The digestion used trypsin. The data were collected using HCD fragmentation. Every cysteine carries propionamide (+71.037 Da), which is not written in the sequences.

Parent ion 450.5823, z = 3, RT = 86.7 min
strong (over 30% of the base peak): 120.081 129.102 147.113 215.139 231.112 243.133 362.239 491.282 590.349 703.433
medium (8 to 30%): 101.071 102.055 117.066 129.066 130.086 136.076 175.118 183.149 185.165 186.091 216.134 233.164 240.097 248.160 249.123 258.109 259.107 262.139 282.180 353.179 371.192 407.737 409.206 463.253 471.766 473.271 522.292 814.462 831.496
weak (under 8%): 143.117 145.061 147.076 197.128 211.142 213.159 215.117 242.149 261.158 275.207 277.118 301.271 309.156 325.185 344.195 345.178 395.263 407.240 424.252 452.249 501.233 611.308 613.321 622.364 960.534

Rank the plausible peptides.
{"EFLEQLVESKK": "almost certain, 99%"}

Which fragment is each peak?
101.071	imm(Q)
102.055	a1
120.081	imm(F)
129.102	y1-H2O
130.086	y1-NH3
147.113	y1
185.165	LV-CO internal
213.159	LV internal
215.139	LE-CO internal
216.134	SK internal
233.164	FL-CO internal
240.097	EQ-H2O internal
242.149	QL internal
243.133	LE internal
249.123	a2
258.109	EQ internal
259.107	b2-H2O
261.158	FL internal
275.207	y2
277.118	b2
345.178	ESK internal
353.179	LEQ-H2O internal
362.239	y3
371.192	LEQ internal
407.240	y7-H2O++
407.737	y7-NH3++
471.766	y8-H2O++
473.271	y4-H2O
491.282	y4
501.233	b4-H2O
590.349	y5
703.433	y6
814.462	y7-NH3
831.496	y7
960.534	y8